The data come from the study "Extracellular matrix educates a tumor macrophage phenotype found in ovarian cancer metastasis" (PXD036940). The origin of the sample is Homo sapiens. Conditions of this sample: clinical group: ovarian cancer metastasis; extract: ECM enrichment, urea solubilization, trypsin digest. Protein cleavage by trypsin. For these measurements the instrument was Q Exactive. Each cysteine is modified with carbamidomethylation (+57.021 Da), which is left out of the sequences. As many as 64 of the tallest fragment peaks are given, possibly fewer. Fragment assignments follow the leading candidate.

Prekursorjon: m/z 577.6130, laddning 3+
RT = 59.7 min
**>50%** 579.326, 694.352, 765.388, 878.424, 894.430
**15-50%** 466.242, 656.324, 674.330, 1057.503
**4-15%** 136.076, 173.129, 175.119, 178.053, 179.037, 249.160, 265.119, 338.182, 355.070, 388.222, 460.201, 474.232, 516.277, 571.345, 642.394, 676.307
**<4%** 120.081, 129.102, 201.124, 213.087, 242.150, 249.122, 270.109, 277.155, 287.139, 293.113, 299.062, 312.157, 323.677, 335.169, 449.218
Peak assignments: 175.119 y1 +R | 338.182 y2 +Y | 466.242 y3 +Q | 579.326 y4 +L | 694.352 y5 +D | 765.388 y6 +A | 894.430 y7 +E | 1057.503 y8 +Y | 460.201 b4 | 674.330 b6 +TI | 449.218 y3-NH3 | 656.324 b6-H2O | 242.150 internal-LQ | 249.160 internal-IY-CO | 265.119 internal-YE-CO | 277.155 internal-IY | 293.113 internal-YE | 136.076 imm(Y)
Putative peptide: SKEDTIYEADLQYR (confident)
Mods: none
Explained intensity: 74%
Cleavages seen: 9 of 13
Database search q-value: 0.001
From protein: Integrin alpha-1 (ITGA1, P56199)
Position in protein: 710-723
Species: Homo sapiens
Neutral mass: 1729.817 Da
Stretches of unproven order: S1-D4, T5-I6